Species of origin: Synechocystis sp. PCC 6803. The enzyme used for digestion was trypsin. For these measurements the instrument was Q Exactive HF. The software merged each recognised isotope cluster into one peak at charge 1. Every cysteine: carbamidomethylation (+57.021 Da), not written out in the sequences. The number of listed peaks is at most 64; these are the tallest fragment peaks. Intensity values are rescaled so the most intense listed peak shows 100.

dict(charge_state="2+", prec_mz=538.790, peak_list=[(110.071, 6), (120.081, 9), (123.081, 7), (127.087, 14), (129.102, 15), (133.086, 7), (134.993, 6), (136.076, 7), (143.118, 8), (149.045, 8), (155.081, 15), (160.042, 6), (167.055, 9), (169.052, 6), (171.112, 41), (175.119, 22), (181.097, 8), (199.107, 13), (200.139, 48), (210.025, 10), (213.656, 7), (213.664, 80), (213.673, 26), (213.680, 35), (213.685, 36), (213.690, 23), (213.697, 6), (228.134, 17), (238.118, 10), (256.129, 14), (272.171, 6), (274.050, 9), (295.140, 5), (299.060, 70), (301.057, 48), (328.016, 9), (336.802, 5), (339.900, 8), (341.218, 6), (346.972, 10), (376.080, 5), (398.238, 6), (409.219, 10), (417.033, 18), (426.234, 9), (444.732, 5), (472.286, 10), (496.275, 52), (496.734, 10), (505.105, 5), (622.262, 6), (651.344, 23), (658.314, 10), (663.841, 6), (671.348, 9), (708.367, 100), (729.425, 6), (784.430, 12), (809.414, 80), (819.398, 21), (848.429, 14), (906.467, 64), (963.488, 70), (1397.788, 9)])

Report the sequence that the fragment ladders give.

Neutral precursor mass: 1075.565 Da, from m/z 538.790 at charge 2+.

y ions: C-terminus first, starting mass water plus a proton (19.018):
y1 175.119: +156.101 = R
y3 409.219: +234.100 = a gap consistent with A + Y, or F + S, or H + P
y5 651.344: +242.125 = a gap consistent with E + L/I, or K + N
y6 708.367: +57.023 = G
y7 809.414: +101.047 = T
y8 906.467: +97.053 = P
y9 963.488: +57.021 = G
Step from the final y ion to the whole peptide (MH+): 113.08 = L/I

Take a proton (1.007) as the start and read the b series from the N-terminus:
b2 171.112: +170.105 = a gap consistent with A + V, or G + L/I
b(n) 426.234: +255.122 = unidentified residues

Putting the steps together: LGPTG<242.125><234.100>R. This is not a full sequence. L is written for L/I.

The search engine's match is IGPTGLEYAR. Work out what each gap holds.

242.125 Da is LE, whose residues add up to 242.127.
234.100 Da is YA, whose residues add up to 234.100.
Peptide mass: 1075.566 Da (calculated).

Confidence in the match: 99%
Matched peaks: 136.076: immonium Y; 143.118: a2; 171.112: b2; 175.119: y1; 238.118: GPT-H2O internal; 256.129: GPT internal; 398.238: a5; 409.219: y3; 426.234: b5; 444.732: y8-H2O++; 651.344: y5; 708.367: y6; 809.414: y7; 906.467: y8; 963.488: y9